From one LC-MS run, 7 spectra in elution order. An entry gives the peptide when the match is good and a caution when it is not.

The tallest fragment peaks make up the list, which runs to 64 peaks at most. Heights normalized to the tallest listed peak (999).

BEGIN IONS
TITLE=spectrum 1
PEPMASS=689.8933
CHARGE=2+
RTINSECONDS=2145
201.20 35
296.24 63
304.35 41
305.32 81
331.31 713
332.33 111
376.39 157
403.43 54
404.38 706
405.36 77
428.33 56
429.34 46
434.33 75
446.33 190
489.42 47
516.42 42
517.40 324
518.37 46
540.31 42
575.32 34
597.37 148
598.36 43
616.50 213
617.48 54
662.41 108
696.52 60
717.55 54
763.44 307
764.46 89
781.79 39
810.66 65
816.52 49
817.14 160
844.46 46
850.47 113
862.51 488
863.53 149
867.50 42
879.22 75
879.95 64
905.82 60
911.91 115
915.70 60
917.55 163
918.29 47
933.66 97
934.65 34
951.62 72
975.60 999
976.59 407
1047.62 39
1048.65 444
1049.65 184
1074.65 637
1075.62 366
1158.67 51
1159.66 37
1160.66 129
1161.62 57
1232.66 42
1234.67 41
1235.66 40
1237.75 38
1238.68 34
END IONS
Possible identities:
1. (itraq8)-VIVTSEN(deam)GVR (very strong)
Ions assigned:
y3: 331.31
a1: 376.39
b1: 404.38
b1 isotope: 405.36
y4-H2O: 428.33
y4: 446.33
a2: 489.42
b2: 517.40
b2 isotope: 518.37
y5: 575.32
b3: 616.50
b3 isotope: 617.48
y6: 662.41
b4: 717.55
y7: 763.44
y7 isotope: 764.46
y8-H2O: 844.46
y8: 862.51
y8 isotope: 863.53
b6-H2O: 915.70
b6: 933.66
b6 isotope: 934.65
y9: 975.60
y9 isotope: 976.59
b7: 1048.65
b7 isotope: 1049.65

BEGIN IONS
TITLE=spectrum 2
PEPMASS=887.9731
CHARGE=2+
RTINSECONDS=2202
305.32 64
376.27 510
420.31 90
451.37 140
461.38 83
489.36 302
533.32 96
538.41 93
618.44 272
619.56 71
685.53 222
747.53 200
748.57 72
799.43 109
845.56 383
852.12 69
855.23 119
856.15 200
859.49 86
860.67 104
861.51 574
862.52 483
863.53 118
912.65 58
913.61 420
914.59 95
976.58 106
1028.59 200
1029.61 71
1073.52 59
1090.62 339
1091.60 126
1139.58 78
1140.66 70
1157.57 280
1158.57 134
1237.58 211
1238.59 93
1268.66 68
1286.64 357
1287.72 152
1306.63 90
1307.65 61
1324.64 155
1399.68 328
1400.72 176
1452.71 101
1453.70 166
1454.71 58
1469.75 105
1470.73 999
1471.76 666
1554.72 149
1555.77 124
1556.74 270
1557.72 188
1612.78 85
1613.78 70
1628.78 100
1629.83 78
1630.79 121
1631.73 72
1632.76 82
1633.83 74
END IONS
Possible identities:
1. (itraq8)-AIEEN(deam)NNFSK(itraq8) (weak)
2. (itraq8)-ALEEN(deam)NNFSK(itraq8) (weak)
Ions assigned (top candidate):
b1: 376.27
y1: 451.37
a2: 461.38
b2: 489.36
y2: 538.41
b3: 618.44
b3 isotope: 619.56
y3: 685.53
b4: 747.53
b4 isotope: 748.57
y4: 799.43
y5: 913.61
y5 isotope: 914.59
b6: 976.58
y6: 1028.59
y6 isotope: 1029.61
b7-NH3: 1073.52
b7: 1090.62
b7 isotope: 1091.60
y7-H2O: 1139.58
y7: 1157.57
y7 isotope: 1158.57
b8: 1237.58
b8 isotope: 1238.59
y8-H2O: 1268.66
y8: 1286.64
y8 isotope: 1287.72
b9-H2O: 1306.63
b9: 1324.64
y9: 1399.68
y9 isotope: 1400.72

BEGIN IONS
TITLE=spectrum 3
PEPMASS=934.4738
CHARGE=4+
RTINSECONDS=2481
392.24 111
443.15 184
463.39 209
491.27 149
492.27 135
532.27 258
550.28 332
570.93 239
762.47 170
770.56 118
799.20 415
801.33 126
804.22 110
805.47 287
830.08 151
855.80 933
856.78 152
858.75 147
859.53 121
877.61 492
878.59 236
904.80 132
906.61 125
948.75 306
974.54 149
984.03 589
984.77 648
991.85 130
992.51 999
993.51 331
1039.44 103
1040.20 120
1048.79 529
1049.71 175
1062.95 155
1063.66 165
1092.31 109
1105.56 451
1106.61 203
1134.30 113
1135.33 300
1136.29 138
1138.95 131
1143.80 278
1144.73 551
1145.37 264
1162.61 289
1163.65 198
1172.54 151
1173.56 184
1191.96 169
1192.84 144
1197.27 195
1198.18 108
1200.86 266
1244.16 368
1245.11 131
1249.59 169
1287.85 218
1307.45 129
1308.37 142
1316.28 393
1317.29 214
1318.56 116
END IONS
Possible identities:
1. (itraq8)-SASPDDDLGSSN(deam)WEAADLGNEERK(itraq8)QK(itraq8) with an M+2 precursor (weak)
2. (itraq8)-SASPDDDLGSSNWEAADLGNEERK(itraq8)QK(itraq8) with an M+3 precursor (very weak)
3. (itraq8)-SASPDDDLGSSNWEAADLGN(deam)EERK(itraq8)QK(itraq8) with an M+2 precursor (very weak)
Ions assigned (top candidate):
b1: 392.24
b2: 463.39
b3: 550.28
b5: 762.47
y7++: 770.56
y8++: 799.20
y9++: 855.80
b6: 877.61
b6 isotope: 878.59
y11++: 948.75
b7-H2O: 974.54
y12++: 984.03
b7: 992.51
b7 isotope: 993.51
y13++: 1048.79
b8: 1105.56
b8 isotope: 1106.61
b9: 1162.61
b9 isotope: 1163.65
b10: 1249.59

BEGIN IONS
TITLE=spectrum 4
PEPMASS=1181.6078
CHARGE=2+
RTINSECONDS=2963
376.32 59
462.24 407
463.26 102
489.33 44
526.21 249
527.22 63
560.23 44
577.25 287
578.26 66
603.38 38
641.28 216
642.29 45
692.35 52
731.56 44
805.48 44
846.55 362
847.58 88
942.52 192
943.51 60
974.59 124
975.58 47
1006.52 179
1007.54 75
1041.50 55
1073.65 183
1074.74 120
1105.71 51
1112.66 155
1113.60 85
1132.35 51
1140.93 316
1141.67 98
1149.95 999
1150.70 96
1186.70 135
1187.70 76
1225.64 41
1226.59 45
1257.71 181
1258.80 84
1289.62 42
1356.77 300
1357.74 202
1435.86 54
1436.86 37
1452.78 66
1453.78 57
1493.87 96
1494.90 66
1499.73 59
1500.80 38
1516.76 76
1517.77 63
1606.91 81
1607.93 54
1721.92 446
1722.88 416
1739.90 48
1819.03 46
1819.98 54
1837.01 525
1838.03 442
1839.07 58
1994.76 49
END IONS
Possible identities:
1. (itraq8)-ALNQDQVIAVHIDN(deam)GFM(ox)R (very strong)
Ions assigned:
b1: 376.32
b2: 489.33
y4: 526.21
y4 isotope: 527.22
b3: 603.38
y5: 641.28
y5 isotope: 642.29
b4: 731.56
b5: 846.55
b5 isotope: 847.58
b6: 974.59
b6 isotope: 975.58
y8: 1006.52
y8 isotope: 1007.54
b7: 1073.65
b7 isotope: 1074.74
b8: 1186.70
b8 isotope: 1187.70
b9: 1257.71
b9 isotope: 1258.80
y11: 1289.62
b10: 1356.77
b10 isotope: 1357.74
b11: 1493.87
b11 isotope: 1494.90
y13-NH3: 1499.73
y13-NH3 isotope: 1500.80
y13: 1516.76
y13 isotope: 1517.77
b12: 1606.91
b12 isotope: 1607.93
b13: 1721.92
b13 isotope: 1722.88
b14-H2O: 1819.03
b14: 1837.01
b14 isotope: 1838.03

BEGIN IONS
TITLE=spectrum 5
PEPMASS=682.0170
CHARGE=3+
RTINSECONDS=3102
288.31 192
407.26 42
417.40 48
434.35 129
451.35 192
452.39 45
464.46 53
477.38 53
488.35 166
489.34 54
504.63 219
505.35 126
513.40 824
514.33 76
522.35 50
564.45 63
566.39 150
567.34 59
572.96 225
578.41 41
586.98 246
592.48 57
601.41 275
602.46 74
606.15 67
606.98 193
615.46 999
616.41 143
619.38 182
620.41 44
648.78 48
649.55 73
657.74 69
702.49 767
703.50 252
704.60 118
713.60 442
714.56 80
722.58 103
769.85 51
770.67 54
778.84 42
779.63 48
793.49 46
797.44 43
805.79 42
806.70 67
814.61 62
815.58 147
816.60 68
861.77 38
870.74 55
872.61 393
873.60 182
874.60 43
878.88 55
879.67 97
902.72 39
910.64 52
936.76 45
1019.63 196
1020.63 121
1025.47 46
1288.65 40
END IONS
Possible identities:
1. (itraq8)-EANHD(-h2o)GDFGITLAELR (weak)
2. (itraq8)-EANHDGD(-h2o)FGITLAELR (very weak)
Ions assigned (top candidate):
y2: 288.31
y3: 417.40
b1: 434.35
a2: 477.38
y4: 488.35
y4 isotope: 489.34
b2: 505.35
b7++: 513.40
b8++: 586.98
y5: 601.41
b9++: 615.46
b3: 619.38
b3 isotope: 620.41
y6: 702.49
y6 isotope: 703.50
y13++: 713.60
b11++: 722.58
b13++: 814.61
y7: 815.58
y7 isotope: 816.60
y8: 872.61
y8 isotope: 873.60
b6: 910.64
y9: 1019.63
y9 isotope: 1020.63
b7: 1025.47
y12: 1288.65

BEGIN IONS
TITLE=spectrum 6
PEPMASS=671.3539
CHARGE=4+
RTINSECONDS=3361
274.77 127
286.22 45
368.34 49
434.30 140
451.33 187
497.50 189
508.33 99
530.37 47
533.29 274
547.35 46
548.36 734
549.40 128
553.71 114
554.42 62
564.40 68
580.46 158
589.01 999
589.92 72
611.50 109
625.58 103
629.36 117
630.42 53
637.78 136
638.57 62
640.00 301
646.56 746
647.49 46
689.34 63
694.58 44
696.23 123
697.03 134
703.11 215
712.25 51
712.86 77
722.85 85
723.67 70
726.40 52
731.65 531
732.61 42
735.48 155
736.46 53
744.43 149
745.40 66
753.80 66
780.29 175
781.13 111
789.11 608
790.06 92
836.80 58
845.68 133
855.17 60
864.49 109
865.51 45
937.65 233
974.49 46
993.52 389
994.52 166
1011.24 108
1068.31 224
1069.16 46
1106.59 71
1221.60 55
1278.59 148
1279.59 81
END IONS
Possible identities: no confident match

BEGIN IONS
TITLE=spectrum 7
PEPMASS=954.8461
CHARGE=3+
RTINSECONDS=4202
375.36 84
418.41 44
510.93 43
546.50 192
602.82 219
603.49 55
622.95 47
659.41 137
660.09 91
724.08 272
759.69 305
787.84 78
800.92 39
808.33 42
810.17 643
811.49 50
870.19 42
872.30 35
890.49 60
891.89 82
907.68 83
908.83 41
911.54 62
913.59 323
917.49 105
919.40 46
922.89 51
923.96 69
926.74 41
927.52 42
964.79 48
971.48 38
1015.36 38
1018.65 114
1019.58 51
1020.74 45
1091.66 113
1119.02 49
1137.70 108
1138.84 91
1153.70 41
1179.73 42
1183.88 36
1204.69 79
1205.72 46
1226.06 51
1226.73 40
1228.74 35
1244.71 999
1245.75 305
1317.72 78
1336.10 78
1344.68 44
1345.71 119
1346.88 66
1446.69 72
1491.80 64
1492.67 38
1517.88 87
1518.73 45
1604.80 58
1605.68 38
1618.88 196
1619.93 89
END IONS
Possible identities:
1. (itraq8)-M(ox)GVEAVLALLEATPETP(ox)AC(cam)VVSLR (weak)
Ions assigned:
y3: 375.36
b8++: 546.50
b9++: 602.82
y11++: 622.95
b10++: 659.41
b11++: 724.08
b12++: 759.69
b5: 808.33
b13++: 810.17
b6: 907.68
b6 isotope: 908.83
y8: 917.49
y9: 1018.65
y9 isotope: 1019.58
b8: 1091.66
b9: 1204.69
b9 isotope: 1205.72
y11-H2O: 1226.73
y11: 1244.71
y11 isotope: 1245.75
b10: 1317.72
b23++: 1344.68
y12: 1345.71
y12 isotope: 1346.88
b12: 1517.88
b12 isotope: 1518.73
b13: 1618.88
b13 isotope: 1619.93

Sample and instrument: Source organism: Rattus rattus. Sample details: material: INS-1E insulinoma cells; strain: INS-1E. enzyme=trypsin. Spectra were acquired by CID fragmentation; the instrument was LTQ Orbitrap Velos. The fragment scans are low resolution (about ±0.5 m/z).